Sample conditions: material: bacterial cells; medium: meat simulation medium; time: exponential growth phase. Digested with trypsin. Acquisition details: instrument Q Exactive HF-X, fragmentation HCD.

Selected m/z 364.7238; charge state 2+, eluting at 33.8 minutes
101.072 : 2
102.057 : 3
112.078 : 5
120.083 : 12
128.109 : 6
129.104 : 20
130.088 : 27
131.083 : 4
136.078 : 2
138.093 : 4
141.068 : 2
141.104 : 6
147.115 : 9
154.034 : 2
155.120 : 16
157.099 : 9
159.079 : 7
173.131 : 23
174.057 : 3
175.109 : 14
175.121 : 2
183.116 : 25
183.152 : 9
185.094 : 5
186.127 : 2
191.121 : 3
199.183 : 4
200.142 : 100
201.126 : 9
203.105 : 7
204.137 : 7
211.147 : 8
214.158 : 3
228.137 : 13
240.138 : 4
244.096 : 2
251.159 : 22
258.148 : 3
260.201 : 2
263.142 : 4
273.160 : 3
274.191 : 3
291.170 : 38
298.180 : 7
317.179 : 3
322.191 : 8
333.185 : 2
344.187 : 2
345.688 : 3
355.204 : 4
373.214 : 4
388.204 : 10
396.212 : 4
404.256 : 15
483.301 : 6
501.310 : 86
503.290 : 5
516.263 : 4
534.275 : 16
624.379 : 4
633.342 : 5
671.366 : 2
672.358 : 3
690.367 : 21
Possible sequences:
1. NLPLSGK - very high, 98%
Modified residues: none
Chemical formula: C32H57N9O10
Calculated monoisotopic mass: 727.4228 Da
Precursor mass error: +14.0 ppm
Matched intensity: 66%
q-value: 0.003
Source protein: Coenzyme A biosynthesis bifunctional protein CoaBC (coaBC, A0AAW9JXM5)
Location: 185-191
Species: Carnobacterium maltaromaticum
Measured neutral mass: 727.433 Da
Residues whose order the peaks leave open: N1-L2
Peak assignments:
200.142 → a2
501.310 → y5
291.170 → y3
130.088 → y1-NH3
183.116 → LS-H2O internal
173.131 → LS-CO internal
251.159 → y5 2+
129.104 → y1-H2O
404.256 → y4
228.137 → b2
147.115 → y1
201.126 → LS internal
183.152 → LP-CO internal
211.147 → LP internal
204.137 → y2
298.180 → PLS internal
483.301 → y5-H2O
240.138 → LSG-H2O internal
355.204 → PLSG internal
273.160 → y3-H2O
258.148 → LSG internal
186.127 → y2-H2O